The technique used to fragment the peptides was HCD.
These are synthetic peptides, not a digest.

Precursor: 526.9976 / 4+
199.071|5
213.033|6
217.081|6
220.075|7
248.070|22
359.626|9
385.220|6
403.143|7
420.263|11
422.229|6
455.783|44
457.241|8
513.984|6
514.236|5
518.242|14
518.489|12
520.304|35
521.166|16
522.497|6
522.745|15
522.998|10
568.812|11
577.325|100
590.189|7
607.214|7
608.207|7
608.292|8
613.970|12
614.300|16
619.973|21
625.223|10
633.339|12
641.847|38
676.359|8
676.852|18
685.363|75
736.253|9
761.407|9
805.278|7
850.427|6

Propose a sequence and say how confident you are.
SC[+57.0215]GTDSQSENEASPVKRPR [secure, 99%]

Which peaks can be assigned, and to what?
y10++ = 577.325; y12++ = 685.363; y8++ = 455.783; y11++ = 641.847; y9++ = 520.304; b2 = 248.070; y17+++ = 619.973; y12-NH3++ = 676.852; b5 = 521.166; p-NH3++++ = 522.745; y11-NH3++ = 633.339; y7++ = 420.263; y10-NH3++ = 568.812; p-NH3++++ iso1 = 522.998; b7 = 736.253; y12+++ = 457.241; y12-H2O++ = 676.359; b6-H2O = 590.189; a2 = 220.075; b8-H2O = 805.278; p-H2O++++ = 522.497; y10+++ = 385.220; int TD = 217.081; y15++ = 850.427; int TD-H2O = 199.071

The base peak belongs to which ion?
The peak at m/z 577.325 belongs to y10++, i.e. the last 10 residues (NEASPVKRPR), charge 2+.